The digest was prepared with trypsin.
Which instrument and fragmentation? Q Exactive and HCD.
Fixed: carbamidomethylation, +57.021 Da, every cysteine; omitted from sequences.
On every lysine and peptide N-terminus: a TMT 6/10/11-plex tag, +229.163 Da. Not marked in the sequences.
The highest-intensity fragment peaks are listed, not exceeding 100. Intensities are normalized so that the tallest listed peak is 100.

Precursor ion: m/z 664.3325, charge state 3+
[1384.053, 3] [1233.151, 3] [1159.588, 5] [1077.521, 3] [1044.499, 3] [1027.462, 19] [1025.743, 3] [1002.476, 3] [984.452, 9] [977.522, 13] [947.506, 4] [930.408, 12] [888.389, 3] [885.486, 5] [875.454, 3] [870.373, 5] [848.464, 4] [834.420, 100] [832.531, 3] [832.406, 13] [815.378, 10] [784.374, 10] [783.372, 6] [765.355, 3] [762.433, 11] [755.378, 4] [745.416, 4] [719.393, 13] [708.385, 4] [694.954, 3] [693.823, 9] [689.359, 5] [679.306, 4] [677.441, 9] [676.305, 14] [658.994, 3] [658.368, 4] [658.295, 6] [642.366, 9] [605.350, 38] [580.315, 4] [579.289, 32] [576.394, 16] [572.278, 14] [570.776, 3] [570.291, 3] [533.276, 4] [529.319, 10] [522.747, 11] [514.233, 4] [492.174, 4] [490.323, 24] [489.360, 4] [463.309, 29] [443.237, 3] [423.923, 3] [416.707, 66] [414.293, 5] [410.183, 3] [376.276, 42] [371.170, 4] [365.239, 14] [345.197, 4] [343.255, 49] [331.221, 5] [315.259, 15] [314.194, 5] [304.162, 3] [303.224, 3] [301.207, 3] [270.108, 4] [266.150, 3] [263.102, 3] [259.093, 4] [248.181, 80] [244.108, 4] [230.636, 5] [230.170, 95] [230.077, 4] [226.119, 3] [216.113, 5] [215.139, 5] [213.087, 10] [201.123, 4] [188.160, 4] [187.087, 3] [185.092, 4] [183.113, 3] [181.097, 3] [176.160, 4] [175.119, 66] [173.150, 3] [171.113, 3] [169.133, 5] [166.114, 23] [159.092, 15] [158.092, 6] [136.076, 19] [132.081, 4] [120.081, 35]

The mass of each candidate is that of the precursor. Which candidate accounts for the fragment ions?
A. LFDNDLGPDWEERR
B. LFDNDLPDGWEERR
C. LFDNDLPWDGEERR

Option: B; peptide: LFDNDLPDGWEERR. How many b and y ions does each candidate match? 14 for A, 16 for B and 14 for C.

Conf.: confident, 99%
Peak labels: y1+ 175.119; y2+ 331.221; y2++ 166.114; y3++ 230.636; y6+ 832.406; y6++ 416.707; y8++ 522.747; y9++ 579.289; y11++ 693.823; b1+ 343.255; b2+ 490.323; b3+ 605.350; b4+ 719.393; b5+ 834.420; b6+ 947.506; b8+ 1159.588; y1-NH3+ 158.092; y2-NH3+ 314.194; y3-NH3+ 443.237; y4-NH3+ 572.278; y6-NH3+ 815.378; y7-NH3+ 930.408; y8-NH3+ 1027.462; y8-NH3++ 514.233; y9-NH3++ 570.776; a1+ 315.259; internal PD-CO 185.092; internal PD 213.087; internal GW-CO 216.113; internal DN 230.077; internal GW 244.108; internal EE 259.093; internal FD 263.102; internal PDG 270.108; internal FDND 492.174; immonium F 120.081; immonium W 159.092; cleaved tag 230.170